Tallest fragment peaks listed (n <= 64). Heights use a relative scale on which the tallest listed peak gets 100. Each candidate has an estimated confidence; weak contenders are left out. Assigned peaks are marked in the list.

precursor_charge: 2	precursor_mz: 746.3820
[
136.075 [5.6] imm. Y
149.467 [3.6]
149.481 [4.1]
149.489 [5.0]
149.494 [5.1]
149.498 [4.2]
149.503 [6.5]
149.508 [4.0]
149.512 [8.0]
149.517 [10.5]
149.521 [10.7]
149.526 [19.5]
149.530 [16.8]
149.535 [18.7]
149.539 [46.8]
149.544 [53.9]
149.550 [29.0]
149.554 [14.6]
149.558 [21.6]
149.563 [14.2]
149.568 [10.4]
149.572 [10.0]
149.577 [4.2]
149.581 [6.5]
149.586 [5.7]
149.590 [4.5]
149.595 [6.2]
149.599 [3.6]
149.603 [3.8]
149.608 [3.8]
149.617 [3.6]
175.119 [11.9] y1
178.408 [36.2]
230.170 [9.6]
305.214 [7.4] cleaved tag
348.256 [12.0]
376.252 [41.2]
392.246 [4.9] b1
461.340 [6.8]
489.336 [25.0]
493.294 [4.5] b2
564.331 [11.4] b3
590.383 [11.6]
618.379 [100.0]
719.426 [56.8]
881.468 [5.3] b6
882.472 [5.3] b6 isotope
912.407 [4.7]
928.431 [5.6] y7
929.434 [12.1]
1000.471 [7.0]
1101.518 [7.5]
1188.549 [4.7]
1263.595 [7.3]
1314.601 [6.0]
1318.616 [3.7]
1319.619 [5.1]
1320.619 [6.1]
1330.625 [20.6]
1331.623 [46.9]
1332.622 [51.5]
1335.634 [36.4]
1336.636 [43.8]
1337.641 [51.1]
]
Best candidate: (tmtpro)-STAPGYYSWR (tentative)

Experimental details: Sample species: Homo sapiens. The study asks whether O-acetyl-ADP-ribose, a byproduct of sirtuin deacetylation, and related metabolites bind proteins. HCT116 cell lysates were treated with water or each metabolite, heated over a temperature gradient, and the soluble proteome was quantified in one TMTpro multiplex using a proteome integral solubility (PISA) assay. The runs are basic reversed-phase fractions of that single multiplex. The sample: strain: HCT116; material: cell lysate; extract: soluble fraction after 48-58 °C heat gradient; multiplexed treatments: water control, O-acetyl-ADP-ribose, ADP-ribose, nicotinamide, NAD, AMP (1 mM each). The peptides come from proteins digested with trypsin. Precursors were fragmented using HCD; instrument: Orbitrap Fusion Lumos.